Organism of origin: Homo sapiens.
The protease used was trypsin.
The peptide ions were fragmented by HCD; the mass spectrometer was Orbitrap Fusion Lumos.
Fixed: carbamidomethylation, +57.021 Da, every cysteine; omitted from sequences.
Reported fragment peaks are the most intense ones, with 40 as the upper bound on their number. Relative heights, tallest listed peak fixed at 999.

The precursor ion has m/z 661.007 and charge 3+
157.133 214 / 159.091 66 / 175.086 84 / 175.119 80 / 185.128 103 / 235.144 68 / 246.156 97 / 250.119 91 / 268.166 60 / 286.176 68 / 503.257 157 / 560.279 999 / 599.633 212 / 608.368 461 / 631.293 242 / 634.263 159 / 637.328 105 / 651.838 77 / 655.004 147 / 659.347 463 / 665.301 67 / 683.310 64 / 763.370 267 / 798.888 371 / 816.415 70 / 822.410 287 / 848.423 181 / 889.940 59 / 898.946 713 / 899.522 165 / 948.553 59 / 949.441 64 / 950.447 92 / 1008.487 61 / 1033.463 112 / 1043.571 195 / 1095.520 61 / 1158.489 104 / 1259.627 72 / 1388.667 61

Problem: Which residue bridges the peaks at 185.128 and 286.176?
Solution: They sit 101.048 apart, and that matches threonine (T) (residue mass 101.048).

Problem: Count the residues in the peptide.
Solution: Residue count: 17.

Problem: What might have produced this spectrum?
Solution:
* ALTVAHELLCNKPEEEK [99%]

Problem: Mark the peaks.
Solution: a2 at 157.133; b2 at 185.128; b3-H2O at 268.166; b3 at 286.176; y15+++ at 599.633; y5 at 631.293; y16+++ at 637.328; p-H2O+++ at 655.004; y12++ at 763.370; y13++ at 798.888; y14++ at 848.423; y15-H2O++ at 889.940; y15++ at 898.946; b9 at 948.553; y8 at 1033.463; y10 at 1259.627; y11 at 1388.667